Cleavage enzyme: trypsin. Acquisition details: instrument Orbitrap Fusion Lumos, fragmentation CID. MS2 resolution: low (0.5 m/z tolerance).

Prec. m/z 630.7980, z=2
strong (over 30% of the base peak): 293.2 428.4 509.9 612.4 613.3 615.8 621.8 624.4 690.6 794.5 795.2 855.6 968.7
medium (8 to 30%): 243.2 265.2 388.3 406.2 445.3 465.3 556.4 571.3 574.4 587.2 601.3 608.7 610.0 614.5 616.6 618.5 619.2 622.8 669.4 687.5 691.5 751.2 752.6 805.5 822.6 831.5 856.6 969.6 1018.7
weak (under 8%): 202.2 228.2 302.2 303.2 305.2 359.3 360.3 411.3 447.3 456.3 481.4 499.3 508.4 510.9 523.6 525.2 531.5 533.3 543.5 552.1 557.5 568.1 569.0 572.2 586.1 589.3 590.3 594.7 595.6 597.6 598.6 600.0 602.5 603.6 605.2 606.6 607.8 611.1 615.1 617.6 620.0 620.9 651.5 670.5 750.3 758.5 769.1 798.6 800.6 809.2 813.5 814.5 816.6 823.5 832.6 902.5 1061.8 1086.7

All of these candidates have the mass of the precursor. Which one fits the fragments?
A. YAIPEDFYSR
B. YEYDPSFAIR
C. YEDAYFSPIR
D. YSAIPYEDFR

YEYDPSFAIR, listed as B.

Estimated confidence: good
Annotated peaks: a2 = 265.2, b2 = 293.2, y3 = 359.3, a3 = 428.4, b3 = 456.3, b4 = 571.3, b4 isotope = 572.2, parent-H2O++ = 621.8, y6 = 690.6, y6 isotope = 691.5, y7 = 805.5, b7 = 902.5, y8 = 968.7, y8 isotope = 969.6, b9 = 1086.7